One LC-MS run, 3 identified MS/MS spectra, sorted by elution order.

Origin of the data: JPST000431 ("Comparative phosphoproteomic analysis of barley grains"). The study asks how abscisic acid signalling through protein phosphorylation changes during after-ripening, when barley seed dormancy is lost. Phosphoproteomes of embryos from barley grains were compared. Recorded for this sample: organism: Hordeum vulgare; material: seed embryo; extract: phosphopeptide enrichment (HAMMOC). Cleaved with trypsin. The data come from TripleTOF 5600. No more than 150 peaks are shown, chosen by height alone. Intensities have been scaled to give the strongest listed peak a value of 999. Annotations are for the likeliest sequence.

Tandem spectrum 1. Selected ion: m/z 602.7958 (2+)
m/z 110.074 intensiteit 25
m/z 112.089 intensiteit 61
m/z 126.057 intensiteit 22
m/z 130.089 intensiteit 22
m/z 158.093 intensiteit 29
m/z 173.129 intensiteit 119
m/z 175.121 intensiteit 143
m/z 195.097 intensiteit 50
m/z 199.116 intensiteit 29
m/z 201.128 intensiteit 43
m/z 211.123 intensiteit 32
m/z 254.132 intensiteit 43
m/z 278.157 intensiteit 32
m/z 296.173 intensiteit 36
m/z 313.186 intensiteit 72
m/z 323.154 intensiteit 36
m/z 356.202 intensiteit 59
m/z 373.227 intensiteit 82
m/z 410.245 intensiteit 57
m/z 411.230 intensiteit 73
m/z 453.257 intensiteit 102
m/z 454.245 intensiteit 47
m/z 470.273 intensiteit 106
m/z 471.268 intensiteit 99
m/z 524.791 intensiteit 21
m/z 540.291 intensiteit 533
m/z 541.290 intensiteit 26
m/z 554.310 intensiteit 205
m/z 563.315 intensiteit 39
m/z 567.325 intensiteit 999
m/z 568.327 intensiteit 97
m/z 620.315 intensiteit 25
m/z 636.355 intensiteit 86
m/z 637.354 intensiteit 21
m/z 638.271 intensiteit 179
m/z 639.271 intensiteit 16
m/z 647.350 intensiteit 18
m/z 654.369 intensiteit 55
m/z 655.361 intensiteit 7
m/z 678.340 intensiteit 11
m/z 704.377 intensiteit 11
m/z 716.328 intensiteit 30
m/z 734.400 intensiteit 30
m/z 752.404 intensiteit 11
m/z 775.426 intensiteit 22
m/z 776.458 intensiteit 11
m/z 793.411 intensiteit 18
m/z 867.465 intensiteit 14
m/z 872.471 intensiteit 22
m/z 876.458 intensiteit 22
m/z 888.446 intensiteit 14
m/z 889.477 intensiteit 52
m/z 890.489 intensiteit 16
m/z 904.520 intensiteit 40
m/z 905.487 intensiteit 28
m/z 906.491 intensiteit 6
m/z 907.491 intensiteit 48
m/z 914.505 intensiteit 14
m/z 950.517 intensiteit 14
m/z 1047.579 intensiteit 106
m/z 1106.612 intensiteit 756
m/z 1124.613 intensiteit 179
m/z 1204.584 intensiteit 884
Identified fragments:
y1+ +R	175.12
y3+ +PT	373.23
y4+ +P	470.27
y5+ +P	567.33
b2+ +SI	201.13
b4+ +NR	471.27
b5+ +S(+79.97)	638.27
y1-NH3+	158.09
y3-NH3+	356.20
y6-H3PO4+	636.36
y6-H2O+	716.33
b4-H2O+	453.26
b4-NH3+	454.25
b5-H3PO4+	540.29
b7-H3PO4+	734.40
a2+	173.13
precursor+	1204.58
imm R-NH3	112.09
b5-H3PO4+ 13C	541.29
y5+ 13C	568.33
y6-H3PO4+ 13C	637.35
b5+ 13C	639.27
Peptide candidates:
1. SINRS(+79.97)PPPTR: 98%

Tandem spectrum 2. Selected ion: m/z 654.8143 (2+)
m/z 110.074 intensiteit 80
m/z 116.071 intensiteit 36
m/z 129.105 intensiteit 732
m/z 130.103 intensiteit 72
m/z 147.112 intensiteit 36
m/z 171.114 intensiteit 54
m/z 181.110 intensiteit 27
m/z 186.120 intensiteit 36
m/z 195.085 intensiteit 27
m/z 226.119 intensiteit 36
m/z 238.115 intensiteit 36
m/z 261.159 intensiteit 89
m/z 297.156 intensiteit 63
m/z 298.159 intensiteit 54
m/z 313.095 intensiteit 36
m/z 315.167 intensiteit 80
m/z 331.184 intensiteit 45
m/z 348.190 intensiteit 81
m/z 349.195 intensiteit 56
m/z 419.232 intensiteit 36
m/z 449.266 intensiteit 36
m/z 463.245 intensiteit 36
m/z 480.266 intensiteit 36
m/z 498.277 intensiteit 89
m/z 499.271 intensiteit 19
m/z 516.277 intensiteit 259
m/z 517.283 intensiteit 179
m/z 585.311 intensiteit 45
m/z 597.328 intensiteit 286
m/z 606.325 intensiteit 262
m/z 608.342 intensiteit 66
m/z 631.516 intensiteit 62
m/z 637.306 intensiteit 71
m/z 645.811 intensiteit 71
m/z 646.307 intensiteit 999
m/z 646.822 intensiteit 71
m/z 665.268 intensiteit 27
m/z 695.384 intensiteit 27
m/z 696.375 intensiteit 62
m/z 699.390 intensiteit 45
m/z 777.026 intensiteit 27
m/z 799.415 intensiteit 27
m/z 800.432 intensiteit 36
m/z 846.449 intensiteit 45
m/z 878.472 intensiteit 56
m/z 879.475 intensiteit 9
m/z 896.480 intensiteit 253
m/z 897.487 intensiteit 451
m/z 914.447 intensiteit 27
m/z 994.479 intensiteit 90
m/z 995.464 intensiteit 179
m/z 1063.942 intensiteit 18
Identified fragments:
y1+ +K	147.11
y2+ +N	261.16
y3+ +S	348.19
y4+ +A	419.23
y5+ +P	516.28
y9+	994.48
b3+ +EGK	315.17
y1-H2O+	129.11
y5-H2O+	498.28
y6-H3PO4+	585.31
y6-H2O+	665.27
y8-H3PO4+	799.42
y9-H3PO4+	896.48
b3-H2O+	297.16
b6-H2O+	608.34
b7-H3PO4+	695.38
precursor-H2O++	645.81
precursor-NH3++	646.31
y5+ 13C	517.28
Peptide candidates:
1. EGKPTIS(+79.97)PASNK: 98%

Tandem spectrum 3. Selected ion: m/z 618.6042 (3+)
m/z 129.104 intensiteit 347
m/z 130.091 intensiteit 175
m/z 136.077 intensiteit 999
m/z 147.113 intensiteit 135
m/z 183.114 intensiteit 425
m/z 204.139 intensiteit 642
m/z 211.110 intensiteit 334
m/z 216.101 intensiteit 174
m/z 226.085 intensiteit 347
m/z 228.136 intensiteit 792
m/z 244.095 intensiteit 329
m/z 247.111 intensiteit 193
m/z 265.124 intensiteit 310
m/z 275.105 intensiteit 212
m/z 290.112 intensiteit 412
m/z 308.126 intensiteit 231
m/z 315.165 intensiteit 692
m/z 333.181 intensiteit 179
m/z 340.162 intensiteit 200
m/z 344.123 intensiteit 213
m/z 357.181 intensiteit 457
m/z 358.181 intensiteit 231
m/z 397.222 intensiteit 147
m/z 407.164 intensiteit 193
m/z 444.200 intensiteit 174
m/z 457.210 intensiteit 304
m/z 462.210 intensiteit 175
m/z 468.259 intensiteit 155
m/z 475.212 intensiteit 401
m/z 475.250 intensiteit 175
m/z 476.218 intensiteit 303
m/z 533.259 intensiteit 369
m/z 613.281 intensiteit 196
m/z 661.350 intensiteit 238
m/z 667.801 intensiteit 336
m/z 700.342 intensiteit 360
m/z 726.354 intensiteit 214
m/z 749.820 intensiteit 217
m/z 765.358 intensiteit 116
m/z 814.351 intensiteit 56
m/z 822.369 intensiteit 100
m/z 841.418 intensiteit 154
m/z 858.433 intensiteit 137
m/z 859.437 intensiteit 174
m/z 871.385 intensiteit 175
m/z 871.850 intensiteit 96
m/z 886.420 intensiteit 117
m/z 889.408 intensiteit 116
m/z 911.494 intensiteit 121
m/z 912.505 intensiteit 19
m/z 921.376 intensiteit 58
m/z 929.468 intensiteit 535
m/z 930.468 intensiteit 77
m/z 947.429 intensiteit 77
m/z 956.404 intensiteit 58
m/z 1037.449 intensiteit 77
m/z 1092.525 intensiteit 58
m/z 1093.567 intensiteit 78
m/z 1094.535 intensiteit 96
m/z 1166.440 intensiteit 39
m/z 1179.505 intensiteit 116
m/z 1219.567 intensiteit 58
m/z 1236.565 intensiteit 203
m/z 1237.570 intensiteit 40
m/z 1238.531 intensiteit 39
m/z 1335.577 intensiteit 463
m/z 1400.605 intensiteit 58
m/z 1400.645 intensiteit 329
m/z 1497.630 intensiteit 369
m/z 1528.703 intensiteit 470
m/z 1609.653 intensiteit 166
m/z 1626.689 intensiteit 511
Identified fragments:
y1+ +K	147.11
y2+ +G	204.14
y3+ +E	333.18
y5+ +AE	533.26
y6+ +K	661.35
y8+ +S(+79.97)Q	956.40
y13+	1497.63
y14+ +E	1626.69
b2+ +LN	228.14
b3+ +E	357.18
y1-H2O+	129.10
y3-H2O+	315.17
y4-H2O+	444.20
y8-H3PO4+	858.43
y9-H3PO4+	929.47
y10-H3PO4+	1092.53
y12-H3PO4+	1236.57
y13-H3PO4++	700.34
y14-H3PO4+	1528.70
y14-NH3+	1609.65
b2-NH3+	211.11
NE-CO internal	216.10
NE-H2O internal	226.09
NE internal	244.10
YGS-H2O internal	290.11
YGS internal	308.13
imm Y	136.08
y9-H3PO4+ 13C	930.47
y12-H3PO4+ 13C	1237.57
Peptide candidates:
1. LNEYGSYAS(+79.97)QKAEEGK: 98%